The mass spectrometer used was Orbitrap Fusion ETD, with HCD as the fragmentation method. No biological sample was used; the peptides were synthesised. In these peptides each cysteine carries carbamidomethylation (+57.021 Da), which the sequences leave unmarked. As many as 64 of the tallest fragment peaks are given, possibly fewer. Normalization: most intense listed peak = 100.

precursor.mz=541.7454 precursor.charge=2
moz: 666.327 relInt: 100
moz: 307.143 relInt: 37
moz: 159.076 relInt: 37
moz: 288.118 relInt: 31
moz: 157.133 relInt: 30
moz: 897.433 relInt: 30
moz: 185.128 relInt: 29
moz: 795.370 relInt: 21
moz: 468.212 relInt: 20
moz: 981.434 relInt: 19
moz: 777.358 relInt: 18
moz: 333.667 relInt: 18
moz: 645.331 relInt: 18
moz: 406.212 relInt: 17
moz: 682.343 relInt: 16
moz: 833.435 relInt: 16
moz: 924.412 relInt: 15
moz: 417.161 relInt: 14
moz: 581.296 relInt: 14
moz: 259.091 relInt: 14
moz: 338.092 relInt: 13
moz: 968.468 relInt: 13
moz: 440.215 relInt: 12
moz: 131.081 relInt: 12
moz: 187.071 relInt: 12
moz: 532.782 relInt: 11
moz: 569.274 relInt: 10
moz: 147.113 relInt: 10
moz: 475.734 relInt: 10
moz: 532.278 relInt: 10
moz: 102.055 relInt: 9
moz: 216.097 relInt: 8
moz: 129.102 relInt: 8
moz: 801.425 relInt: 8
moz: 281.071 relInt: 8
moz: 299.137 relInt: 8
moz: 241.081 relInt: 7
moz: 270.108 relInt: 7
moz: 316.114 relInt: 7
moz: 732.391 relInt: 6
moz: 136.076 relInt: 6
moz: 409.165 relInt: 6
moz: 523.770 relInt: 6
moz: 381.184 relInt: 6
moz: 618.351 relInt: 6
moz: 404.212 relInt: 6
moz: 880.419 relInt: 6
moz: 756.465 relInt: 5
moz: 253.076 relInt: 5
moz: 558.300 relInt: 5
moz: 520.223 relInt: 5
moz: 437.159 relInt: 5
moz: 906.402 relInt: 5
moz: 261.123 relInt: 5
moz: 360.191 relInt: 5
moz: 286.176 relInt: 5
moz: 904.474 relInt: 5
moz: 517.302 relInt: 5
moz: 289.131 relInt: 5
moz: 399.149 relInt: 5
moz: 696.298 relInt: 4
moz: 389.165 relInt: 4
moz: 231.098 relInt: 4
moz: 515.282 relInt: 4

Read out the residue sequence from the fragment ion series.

The precursor at m/z 541.7454 with charge 2+ has a neutral mass of 1081.476 Da.

y ions read from the C-terminal end; the starting point is water plus a proton (19.018):
y1 147.113: +128.095 = K
y2 307.143: +160.030 = C(+57.02)
y3 406.212: +99.069 = V
y4 569.274: +163.062 = Y
y5 666.327: +97.053 = P
y6 795.370: +129.043 = E
y7 924.412: +129.042 = E
y8 981.434: +57.022 = G
Subtracting the last y ion from MH+: 101.05 = T

For the b series, read from the N-terminus and start from a proton (1.007):
b2 159.076: +158.069 = a gap that may be A + S, or G + T (this step gives no order)
b3 288.118: +129.042 = E
b4 417.161: +129.043 = E

The peptide in the match is TGEEPYVCK, at 1081.475 Da by calculation.

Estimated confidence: confident
Fragment assignments:
- y1, 147.113
- y2, 307.143
- y3, 406.212
- y4, 569.274
- y5, 666.327
- y5^2, 333.667
- y6, 795.370
- y7, 924.412
- y8, 981.434
- b2, 159.076
- b3, 288.118
- b4, 417.161
- y1-H2O, 129.102
- y2-H2O, 289.131
- y6-H2O, 777.358
- y7-H2O, 906.402
- b3-H2O, 270.108
- b4-H2O, 399.149
- a2, 131.081
- a4, 389.165
- int GE, 187.071
- int EE-CO, 231.098
- int EE-H2O, 241.081
- int EE, 259.091
- int PY, 261.123
- int GEE, 316.114
- int PYV, 360.191
- int PYVC, 520.223
- E immonium, 102.055
- Y immonium, 136.076